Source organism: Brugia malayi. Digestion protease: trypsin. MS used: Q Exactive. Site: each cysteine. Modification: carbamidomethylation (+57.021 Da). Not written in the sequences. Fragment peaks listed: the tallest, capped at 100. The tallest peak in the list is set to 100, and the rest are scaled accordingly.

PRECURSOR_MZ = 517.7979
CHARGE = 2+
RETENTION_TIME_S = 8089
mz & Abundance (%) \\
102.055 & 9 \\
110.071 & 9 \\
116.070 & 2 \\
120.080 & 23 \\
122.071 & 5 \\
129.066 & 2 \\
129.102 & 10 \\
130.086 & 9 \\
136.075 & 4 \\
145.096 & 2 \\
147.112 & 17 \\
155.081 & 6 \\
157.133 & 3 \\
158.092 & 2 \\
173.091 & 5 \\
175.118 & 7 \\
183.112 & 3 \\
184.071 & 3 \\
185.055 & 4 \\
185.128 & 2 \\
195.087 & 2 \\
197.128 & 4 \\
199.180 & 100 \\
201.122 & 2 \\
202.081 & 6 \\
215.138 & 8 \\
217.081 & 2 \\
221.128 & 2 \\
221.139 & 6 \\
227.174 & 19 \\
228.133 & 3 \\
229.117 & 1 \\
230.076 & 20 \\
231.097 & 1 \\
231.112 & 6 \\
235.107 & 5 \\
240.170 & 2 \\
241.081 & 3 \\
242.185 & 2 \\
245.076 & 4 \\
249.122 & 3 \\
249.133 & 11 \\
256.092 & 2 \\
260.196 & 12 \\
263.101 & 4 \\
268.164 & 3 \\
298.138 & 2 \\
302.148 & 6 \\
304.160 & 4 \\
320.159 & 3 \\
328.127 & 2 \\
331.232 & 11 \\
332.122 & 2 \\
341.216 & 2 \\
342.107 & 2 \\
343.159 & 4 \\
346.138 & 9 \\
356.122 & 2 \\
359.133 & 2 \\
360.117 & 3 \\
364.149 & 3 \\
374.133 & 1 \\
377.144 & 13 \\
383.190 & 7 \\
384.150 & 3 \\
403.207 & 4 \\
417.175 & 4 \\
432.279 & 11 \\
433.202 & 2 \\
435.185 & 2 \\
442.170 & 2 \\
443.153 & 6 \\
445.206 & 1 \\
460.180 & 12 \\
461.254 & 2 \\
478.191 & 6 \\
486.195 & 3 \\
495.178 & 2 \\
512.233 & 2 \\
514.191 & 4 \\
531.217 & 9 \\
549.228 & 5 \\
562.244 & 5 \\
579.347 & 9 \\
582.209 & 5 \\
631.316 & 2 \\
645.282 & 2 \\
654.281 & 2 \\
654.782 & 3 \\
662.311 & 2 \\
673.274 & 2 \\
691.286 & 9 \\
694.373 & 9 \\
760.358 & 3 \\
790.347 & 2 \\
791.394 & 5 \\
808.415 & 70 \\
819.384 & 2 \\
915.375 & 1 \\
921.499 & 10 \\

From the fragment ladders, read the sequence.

A precursor at m/z 517.7979 with charge 2+ means a neutral mass of 1033.581 Da.

y ladder, read from the C-terminal end, beginning with water plus a proton (19.018):
y1 147.112: +128.094 = K
y2 260.196: +113.084 = L/I
y3 331.232: +71.036 = A
y4 432.279: +101.047 = T
y5 579.347: +147.068 = F
y6 694.373: +115.026 = D
y7 808.415: +114.042 = N
y8 921.499: +113.084 = L/I
What remains between the final y ion and the whole peptide (MH+)? 113.09 = L/I

Reading the b ions from the N-terminus, with a proton (1.007) as the start:
b2 227.174: +226.167 = a gap consistent with L/I + L/I
b3 341.216: +114.042 = N

The peptide comes out as LINDFTALK, calculated mass 1033.581 Da. These steps cannot tell L from I.

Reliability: firm
Marked peaks: 147.11 -> y1, 260.20 -> y2, 331.23 -> y3, 432.28 -> y4, 579.35 -> y5, 694.37 -> y6, 808.42 -> y7, 921.50 -> y8, 461.25 -> y8++, 227.17 -> b2, 341.22 -> b3, 129.10 -> y1-H2O, 130.09 -> y1-NH3, 242.19 -> y2-H2O, 791.39 -> y7-NH3, 199.18 -> a2, 145.10 -> int(TA-CO), 155.08 -> int(TA-H2O), 157.13 -> int(AL-CO), 173.09 -> int(TA), 185.13 -> int(AL), 202.08 -> int(ND-CO), 221.13 -> int(FT-CO), 228.13 -> int(IN), 230.08 -> int(ND), 231.11 -> int(FT-H2O), 235.11 -> int(DF-CO), 249.12 -> int(FT), 263.10 -> int(DF), 302.15 -> int(FTA-H2O), 320.16 -> int(FTA), 343.16 -> int(IND), 346.14 -> int(DFT-H2O), 364.15 -> int(DFT), 377.14 -> int(NDF), 435.19 -> int(DFTA), 478.19 -> int(NDFT), 120.08 -> imm. F